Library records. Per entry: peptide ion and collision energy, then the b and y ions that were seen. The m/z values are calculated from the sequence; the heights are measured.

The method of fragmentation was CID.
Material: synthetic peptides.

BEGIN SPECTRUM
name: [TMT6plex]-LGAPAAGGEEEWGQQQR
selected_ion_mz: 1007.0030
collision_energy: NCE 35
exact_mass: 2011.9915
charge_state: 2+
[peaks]
343.254/8% [b1];
400.276/23% [b2];
431.236/2% [y3];
471.313/42% [b3];
559.295/2% [y4];
568.366/3% [b4];
616.316/9% [y5];
639.403/14% [b5];
687.805/1% [y12^2];
710.440/14% [b6];
767.461/5% [b7];
771.850/5% [y14^2];
802.395/30% [y6];
807.369/2% [y15^2];
824.483/3% [b8];
835.880/1% [y16^2];
931.438/18% [y7];
953.525/30% [b9];
1060.481/18% [y8];
1082.568/17% [b10];
1189.523/3% [y9];
1211.611/28% [b11];
1246.545/10% [y10];
1303.566/27% [y11];
1374.603/19% [y12];
1397.690/10% [b12];
1445.640/4% [y13];
1454.711/5% [b13];
1542.693/100% [y14];
1582.770/7% [b14];
1613.730/7% [y15];
1670.752/26% [y16];
1710.828/4% [b15];
1838.887/5% [b16]
END SPECTRUM

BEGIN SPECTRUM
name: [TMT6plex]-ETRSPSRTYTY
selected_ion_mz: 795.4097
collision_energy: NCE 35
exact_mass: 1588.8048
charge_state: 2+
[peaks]
283.129/2% [y2];
359.213/11% [b1];
446.192/2% [y3];
460.260/2% [b2];
522.293/10% [b7^2];
547.240/2% [y4];
565.783/2% [y9^2];
572.817/2% [b8^2];
616.362/100% [b3];
654.349/9% [b9^2];
703.394/6% [b4];
704.873/13% [b10^2];
887.478/16% [b6];
974.458/21% [y8];
1231.607/8% [y10]
END SPECTRUM

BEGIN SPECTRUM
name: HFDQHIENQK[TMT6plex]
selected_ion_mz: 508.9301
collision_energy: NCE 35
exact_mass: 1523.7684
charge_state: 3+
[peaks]
252.671/4% [y2^2];
285.135/25% [b2];
309.692/8% [y3^2];
333.143/74% [b5^2];
374.214/3% [y4^2];
376.276/59% [y1];
389.685/60% [b6^2];
400.162/50% [b3];
430.756/45% [y5^2];
454.206/100% [b7^2];
499.285/2% [y6^2];
504.334/11% [y2];
528.220/32% [b4];
563.314/32% [y7^2];
575.257/33% [b9^2];
618.377/69% [y3];
620.828/60% [y8^2];
665.279/60% [b5];
694.362/78% [y9^2];
747.420/79% [y4];
778.363/12% [b6];
860.504/13% [y5];
907.406/3% [b7]
END SPECTRUM